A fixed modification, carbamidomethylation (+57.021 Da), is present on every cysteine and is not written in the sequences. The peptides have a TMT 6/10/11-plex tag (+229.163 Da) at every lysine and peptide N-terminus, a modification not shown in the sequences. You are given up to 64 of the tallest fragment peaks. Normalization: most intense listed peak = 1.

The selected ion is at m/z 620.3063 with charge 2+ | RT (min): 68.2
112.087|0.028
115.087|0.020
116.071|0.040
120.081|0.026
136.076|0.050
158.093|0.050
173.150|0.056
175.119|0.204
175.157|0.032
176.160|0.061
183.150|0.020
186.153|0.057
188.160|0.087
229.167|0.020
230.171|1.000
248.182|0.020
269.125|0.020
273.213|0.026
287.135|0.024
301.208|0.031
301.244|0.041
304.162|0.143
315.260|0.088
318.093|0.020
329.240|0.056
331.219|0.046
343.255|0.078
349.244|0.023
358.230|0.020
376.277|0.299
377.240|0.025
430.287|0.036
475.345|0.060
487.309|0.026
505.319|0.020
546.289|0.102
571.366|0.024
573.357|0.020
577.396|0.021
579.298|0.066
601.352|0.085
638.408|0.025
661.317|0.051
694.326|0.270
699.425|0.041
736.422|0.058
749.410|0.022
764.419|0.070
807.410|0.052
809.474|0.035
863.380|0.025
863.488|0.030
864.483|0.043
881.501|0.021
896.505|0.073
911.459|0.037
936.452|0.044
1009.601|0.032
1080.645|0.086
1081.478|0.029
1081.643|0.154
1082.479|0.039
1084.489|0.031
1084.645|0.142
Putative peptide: FSDDIEER (99%)
Modified residues: only the fixed ones
Formula: C50[13C]4H83N12[15N]O20
Calculated mass: 1238.5982 Da
Explained intensity: 47%
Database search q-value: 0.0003
Taxon: Saccharomyces cerevisiae
Ions assigned: imm(R-NH3) 112.087 | imm(F) 120.081 | y_1-NH3+ 158.093 | y_1+ 175.119 | tag ion 230.171 | y_2-NH3+ 287.135 | y_2+ 304.162 | internal SDD 318.093 | a_1+ 349.244 | b_1+ 377.240 | y_4+ 546.289 | b_3+ 579.298 | y_5+ 661.317 | b_4+ 694.326 | b_5+ 807.410 | y_7+ 863.380 | b_6+ 936.452

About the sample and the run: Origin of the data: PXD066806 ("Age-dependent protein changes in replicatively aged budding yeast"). The sample comes from Saccharomyces cerevisiae. The sample: strain: BY4743 (diploid); material: isolated nuclei. The digestion used trypsin. Instrument | Q Exactive.